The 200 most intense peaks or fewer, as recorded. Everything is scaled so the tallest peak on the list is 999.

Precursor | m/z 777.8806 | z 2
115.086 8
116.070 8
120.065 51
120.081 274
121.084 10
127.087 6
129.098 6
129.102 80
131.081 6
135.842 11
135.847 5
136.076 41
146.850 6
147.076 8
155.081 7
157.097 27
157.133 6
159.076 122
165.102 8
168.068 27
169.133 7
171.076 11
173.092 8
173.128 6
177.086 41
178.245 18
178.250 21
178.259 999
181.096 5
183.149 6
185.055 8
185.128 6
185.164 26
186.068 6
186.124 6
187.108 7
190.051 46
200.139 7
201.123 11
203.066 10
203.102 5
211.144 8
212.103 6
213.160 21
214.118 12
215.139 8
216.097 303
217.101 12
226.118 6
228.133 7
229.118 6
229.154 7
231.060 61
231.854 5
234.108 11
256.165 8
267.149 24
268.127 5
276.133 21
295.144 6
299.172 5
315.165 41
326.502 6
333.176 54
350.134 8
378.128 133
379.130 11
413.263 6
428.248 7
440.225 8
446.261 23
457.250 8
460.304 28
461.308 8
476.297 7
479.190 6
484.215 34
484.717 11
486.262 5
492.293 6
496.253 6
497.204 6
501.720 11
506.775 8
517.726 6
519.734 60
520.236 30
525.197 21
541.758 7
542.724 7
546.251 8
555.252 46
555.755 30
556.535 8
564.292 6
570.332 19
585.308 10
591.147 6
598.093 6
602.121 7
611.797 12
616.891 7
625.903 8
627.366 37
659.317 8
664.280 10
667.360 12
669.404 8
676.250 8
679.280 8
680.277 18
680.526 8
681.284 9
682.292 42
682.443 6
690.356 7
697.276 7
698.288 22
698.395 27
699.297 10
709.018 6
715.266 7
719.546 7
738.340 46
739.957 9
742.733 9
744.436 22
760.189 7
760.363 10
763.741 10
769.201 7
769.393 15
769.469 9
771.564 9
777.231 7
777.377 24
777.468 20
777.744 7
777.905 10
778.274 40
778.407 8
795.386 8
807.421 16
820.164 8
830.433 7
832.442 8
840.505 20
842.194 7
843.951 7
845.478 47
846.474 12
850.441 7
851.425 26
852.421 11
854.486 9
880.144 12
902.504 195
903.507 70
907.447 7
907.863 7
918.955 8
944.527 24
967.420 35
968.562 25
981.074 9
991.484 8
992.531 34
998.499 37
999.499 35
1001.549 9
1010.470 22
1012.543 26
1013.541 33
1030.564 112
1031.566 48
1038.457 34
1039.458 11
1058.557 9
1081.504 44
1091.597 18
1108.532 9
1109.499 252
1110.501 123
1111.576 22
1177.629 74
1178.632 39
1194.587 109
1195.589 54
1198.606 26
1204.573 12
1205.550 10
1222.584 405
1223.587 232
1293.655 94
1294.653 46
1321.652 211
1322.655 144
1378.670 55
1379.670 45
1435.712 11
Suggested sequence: DDFFQGTRAALVGGT, 99%
PTMs: none
Elemental formula: C68H103N19O23
Precursor error: -0.5 ppm
Matched intensity: 63%
Cleavages seen: 13 of 14
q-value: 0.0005
Residues the ladder does not order: none
Ions assigned:
y1: 120.065
y2: 177.086
y3: 234.108
y4: 333.176
y5: 446.261
y8: 744.436
y9: 845.478
y10: 902.504
y11: 1030.564
y12: 1177.629
b2: 231.060
b3: 378.128
b4: 525.197
b8: 967.420
b8++: 484.215
b9: 1038.457
b9++: 519.734
b10: 1109.499
b10++: 555.252
b11: 1222.584
b11++: 611.797
b12: 1321.652
b13: 1378.670
y2-H2O: 159.076
y3-H2O: 216.097
y4-H2O: 315.165
y5-H2O: 428.248
y11-H2O: 1012.543
y11-NH3: 1013.541
y11-H2O++: 506.775
b10-H2O++: 546.251
b11-H2O: 1204.573
b11-NH3: 1205.550
a2: 203.066
a3: 350.134
a4: 497.204
a9: 1010.470
a10: 1081.504
a11: 1194.587
a12: 1293.655
VG-CO internal: 129.102
VG internal: 157.097
AL-CO internal: 157.133
AL internal: 185.128
LV-CO internal: 185.164
LV internal: 213.160
VGG internal: 214.118
AAL internal: 256.165
FF-CO internal: 267.149
FQ internal: 276.133
FF internal: 295.144
F immonium: 120.081
F immonium 13C: 121.084
y3-H2O 13C: 217.101
b3 13C: 379.130
b8++ 13C: 484.717
b9++ 13C: 520.236
b10++ 13C: 555.755
y9 13C: 846.474
y10 13C: 903.507
y11 13C: 1031.566
b9 13C: 1039.458
b10 13C: 1110.501
y12 13C: 1178.632
a11 13C: 1195.589
b11 13C: 1223.587
a12 13C: 1294.653
b12 13C: 1322.655
b13 13C: 1379.670

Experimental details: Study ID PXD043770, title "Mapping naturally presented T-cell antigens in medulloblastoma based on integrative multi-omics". The sample was taken from Homo sapiens. Conditions of this sample: material: brain tumor tissue; clinical group: medulloblastoma; extract: HLA class II immunoprecipitation (Tü39 and L243). Was there a digestion step? No, the peptides were measured without protease treatment. Mass spectrometer: Orbitrap Fusion Lumos. Fragmentation method: HCD.